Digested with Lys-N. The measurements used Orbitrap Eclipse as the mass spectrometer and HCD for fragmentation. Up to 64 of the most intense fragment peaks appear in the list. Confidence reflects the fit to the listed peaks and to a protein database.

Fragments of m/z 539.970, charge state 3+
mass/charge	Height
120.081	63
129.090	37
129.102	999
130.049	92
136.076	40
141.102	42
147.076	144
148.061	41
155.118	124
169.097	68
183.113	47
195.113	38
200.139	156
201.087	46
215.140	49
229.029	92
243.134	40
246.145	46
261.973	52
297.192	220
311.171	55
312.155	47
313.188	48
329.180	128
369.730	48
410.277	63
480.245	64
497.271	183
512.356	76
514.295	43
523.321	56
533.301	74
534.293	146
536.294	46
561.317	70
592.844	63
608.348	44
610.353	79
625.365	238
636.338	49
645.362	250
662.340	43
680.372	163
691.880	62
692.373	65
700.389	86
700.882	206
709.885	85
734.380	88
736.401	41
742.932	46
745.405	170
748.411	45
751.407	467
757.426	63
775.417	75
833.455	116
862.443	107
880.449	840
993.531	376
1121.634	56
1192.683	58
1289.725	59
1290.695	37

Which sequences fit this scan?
{"KAEPAKIEAFRASLS": 0.99}

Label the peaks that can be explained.
120.081 -> imm(F), 141.102 -> int(PA-CO), 169.097 -> int(PA), 183.113 -> b2-NH3+, 200.139 -> b2+, 201.087 -> int(AE), 215.140 -> int(IE-CO), 243.134 -> int(IE), 297.192 -> int(PAK), 311.171 -> b3-H2O+, 312.155 -> b3-NH3+, 313.188 -> b6++, 329.180 -> b3+, 369.730 -> b7++, 410.277 -> int(PAKI), 480.245 -> b5-NH3+, 497.271 -> b5+, 533.301 -> y5+, 534.293 -> precursor-NH3+++, 561.317 -> y10++, 608.348 -> b6-NH3+, 610.353 -> int(PAKIEA), 625.365 -> b6+, 645.362 -> y12++, 680.372 -> y6+, 691.880 -> b13-NH3++, 700.389 -> b13++, 700.882 -> y13-H2O++, 709.885 -> y13++, 734.380 -> y7-NH3+, 736.401 -> y14-H2O++, 745.405 -> y14++, 748.411 -> b14-NH3++, 751.407 -> y7+, 862.443 -> y8-H2O+, 880.449 -> y8+, 993.531 -> y9+, 1121.634 -> y10+, 1192.683 -> y11+, 1289.725 -> y12+

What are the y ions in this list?
y5, y6, y7, y8, y9, y10, y11, y12, y13 and y14.